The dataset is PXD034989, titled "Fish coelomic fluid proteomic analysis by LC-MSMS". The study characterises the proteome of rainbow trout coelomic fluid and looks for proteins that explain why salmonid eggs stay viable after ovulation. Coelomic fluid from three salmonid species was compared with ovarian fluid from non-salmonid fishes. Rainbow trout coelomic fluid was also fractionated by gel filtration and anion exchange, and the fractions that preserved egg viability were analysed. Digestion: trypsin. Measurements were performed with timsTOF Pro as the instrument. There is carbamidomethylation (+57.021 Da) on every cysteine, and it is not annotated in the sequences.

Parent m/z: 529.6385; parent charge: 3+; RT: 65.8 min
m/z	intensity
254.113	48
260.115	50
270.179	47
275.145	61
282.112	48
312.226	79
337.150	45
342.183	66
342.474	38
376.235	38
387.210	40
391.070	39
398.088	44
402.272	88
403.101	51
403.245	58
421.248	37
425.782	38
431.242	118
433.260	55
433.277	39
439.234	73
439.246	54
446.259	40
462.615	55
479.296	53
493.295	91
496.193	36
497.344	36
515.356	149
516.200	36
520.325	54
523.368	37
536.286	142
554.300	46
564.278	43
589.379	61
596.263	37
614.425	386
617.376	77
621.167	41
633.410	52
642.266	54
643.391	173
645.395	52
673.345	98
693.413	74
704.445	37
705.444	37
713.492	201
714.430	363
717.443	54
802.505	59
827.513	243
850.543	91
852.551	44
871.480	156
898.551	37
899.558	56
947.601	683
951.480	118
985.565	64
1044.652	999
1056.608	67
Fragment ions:
m/z 402.27: y4
m/z 515.36: y5 +L
m/z 614.43: y6 +V
m/z 713.49: y7 +V
m/z 850.54: y8 +H
m/z 425.78: y8^2
m/z 947.60: y9 +P
m/z 1044.65: y10 +P
m/z 693.41: y13^2 +PML
m/z 462.62: y13^3
m/z 282.11: b3-NH3
m/z 312.23: internal-VVL
m/z 342.18: internal-PML
m/z 431.24: internal-PPHV
m/z 439.23: internal-PMLP
m/z 536.29: internal-PMLPP
m/z 617.38: internal-PHVVLA
m/z 643.39: internal-PPHVVL
m/z 673.35: internal-PMLPPH
Proposed sequence: SNPMLPPHVVLAIAK
ID confidence: 99%
Elemental formula: C73H123N19O18S | Bonds covered: 8 of 14 | Observed mass: 1585.894 Da | Residues whose order the peaks leave open: S1-N2, P3-L5, A12-K15